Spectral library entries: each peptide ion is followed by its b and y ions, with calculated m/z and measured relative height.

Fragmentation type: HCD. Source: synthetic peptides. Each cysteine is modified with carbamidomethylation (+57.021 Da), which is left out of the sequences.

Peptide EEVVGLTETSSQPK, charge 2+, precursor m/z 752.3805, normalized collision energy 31
#1 147.1128   8 [y1]
#2 244.1656   26 [y2]
#3 259.0925   87 [b2]
#4 358.1609   50 [b3]
#5 372.2242   4 [y3]
#6 439.2167   11 [y8^2+]
#7 457.2293   4 [b4]
#8 459.2562   8 [y4]
#9 495.7588   1 [y9^2+]
#10 514.2507   4 [b5]
#11 546.2882   12 [y5]
#12 573.8037   2 [y11^2+]
#13 623.3379   1 [y12^2+]
#14 627.3348   2 [b6]
#15 647.3359   20 [y6]
#16 728.3825   1 [b7]
#17 776.3785   21 [y7]
#18 857.4251   1 [b8]
#19 877.4261   62 [y8]
#20 958.4728   1 [b9]
#21 990.5102   17 [y9]
#22 1047.5317   100 [y10]
#23 1146.6001   40 [y11]
#24 1245.6685   8 [y12]
#25 1260.5955   1 [b12]

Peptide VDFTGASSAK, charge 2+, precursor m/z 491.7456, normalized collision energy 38
#1 147.1128   100 [y1]
#2 215.1026   71 [b2]
#3 218.1499   35 [y2]
#4 305.1819   43 [y3]
#5 392.2140   48 [y4]
#6 463.2511   21 [y5]
#7 520.2725   98 [y6]
#8 621.3203   89 [y7]
#9 768.3887   63 [y8]
#10 883.4156   55 [y9]

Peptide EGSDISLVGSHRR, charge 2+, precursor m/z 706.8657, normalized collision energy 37
#1 175.1190   71 [y1]
#2 187.0713   10 [b2]
#3 389.1303   22 [b4]
#4 456.2621   9 [y8^2+]
#5 512.8041   100 [y9^2+]
#6 570.3176   19 [y10^2+]
#7 612.3325   16 [y5]
#8 642.3444   29 [y12^2+]
#9 911.5170   18 [y8]
#10 1238.6124   14 [b12]

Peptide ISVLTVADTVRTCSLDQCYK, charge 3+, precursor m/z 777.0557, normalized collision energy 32
#1 147.1128   14 [y1]
#2 201.1234   29 [b2]
#3 300.1918   16 [b3]
#4 310.1761   13 [y2]
#5 413.2758   3 [b4]
#6 470.2068   10 [y3]
#7 598.2654   18 [y4]
#8 713.2923   6 [y5]
#9 715.3318   5 [y11^2+]
#10 765.8556   22 [y12^2+]
#11 823.3691   24 [y13^2+]
#12 826.3763   2 [y6]
#13 858.8876   70 [y14^2+]
#14 908.4218   50 [y15^2+]
#15 913.4084   3 [y7]
#16 958.9457   100 [y16^2+]
#17 1015.4877   65 [y17^2+]
#18 1065.0220   19 [y18^2+]
#19 1108.5380   25 [y19^2+]

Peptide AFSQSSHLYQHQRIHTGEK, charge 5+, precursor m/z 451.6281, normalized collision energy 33
#1 147.1128   54 [y1]
#2 219.1128   36 [b2]
#3 276.1554   13 [y2]
#4 333.1768   38 [y3]
#5 342.6874   2 [y6^2+]
#6 369.2002   4 [y9^3+]
#7 420.7379   4 [y7^2+]
#8 434.2245   59 [y4]
#9 466.2408   4 [y11^3+]
#10 484.7672   20 [y8^2+]
#11 503.9355   9 [y12^3+]
#12 549.6218   69 [y13^3+]
#13 553.2967   58 [y9^2+]
#14 571.2834   20 [y5]
#15 578.6325   28 [y14^3+]
#16 607.6362   53 [b15^3+]
#17 607.6432   53 [y15^3+]
#18 617.3260   26 [y10^2+]
#19 679.3401   18 [y17^3+]
#20 684.3675   10 [y6]
#21 698.8577   87 [y11^2+]
#22 755.3997   100 [y12^2+]
#23 823.9291   21 [y13^2+]
#24 867.4451   11 [y14^2+]
#25 910.9506   17 [b15^2+]
#26 910.9612   17 [y15^2+]
#27 968.5272   12 [y8]
#28 1105.5861   13 [y9]
#29 1233.6447   3 [y10]

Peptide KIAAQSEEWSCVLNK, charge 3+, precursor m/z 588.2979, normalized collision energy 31
#1 147.1128   15 [y1]
#2 242.1863   4 [b2]
#3 256.6632   3 [b5^2+]
#4 261.1557   48 [y2]
#5 300.1792   2 [b6^2+]
#6 313.2234   8 [b3]
#7 317.1731   5 [y5^2+]
#8 360.6891   7 [y6^2+]
#9 364.7005   2 [b7^2+]
#10 374.2398   34 [y3]
#11 384.2605   11 [b4]
#12 453.7287   9 [y7^2+]
#13 473.3082   21 [y4]
#14 512.3191   22 [b5]
#15 522.2615   5 [b9^2+]
#16 565.7775   2 [b10^2+]
#17 599.3511   15 [b6]
#18 633.3389   43 [y5]
#19 720.3709   100 [y6]
#20 728.3937   27 [b7]
#21 761.3538   8 [y13^2+]
#22 857.4363   64 [b8]
#23 906.4502   50 [y7]
#24 1035.4928   21 [y8]
#25 1043.5156   7 [b9]
#26 1130.5476   4 [b10]
#27 1164.5354   2 [y9]
#28 1251.5674   2 [y10]
#29 1290.5784   3 [b11]

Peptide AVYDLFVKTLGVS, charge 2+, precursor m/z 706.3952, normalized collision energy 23
#1 106.0499   9 [y1]
#2 171.1128   44 [b2]
#3 205.1183   21 [y2]
#4 262.1397   21 [y3]
#5 334.1761   15 [b3]
#6 375.2238   8 [y4]
#7 449.2031   45 [b4]
#8 476.2715   8 [y5]
#9 482.2973   2 [y9^2+]
#10 519.2869   4 [b9^2+]
#11 562.2871   59 [b5]
#12 575.8290   4 [b10^2+]
#13 604.3665   100 [y6]
#14 621.3425   41 [y11^2+]
#15 653.8739   47 [b12^2+]
#16 670.8766   2 [y12^2+]
#17 703.4349   67 [y7]
#18 709.3555   45 [b6]
#19 808.4240   38 [b7]
#20 850.5033   98 [y8]
#21 936.5189   4 [b8]
#22 963.5873   22 [y9]
#23 1037.5667   18 [b9]
#24 1078.6143   26 [y10]
#25 1150.6506   23 [b10]
#26 1207.6721   71 [b11]
#27 1241.6776   27 [y11]
#28 1306.7406   4 [b12]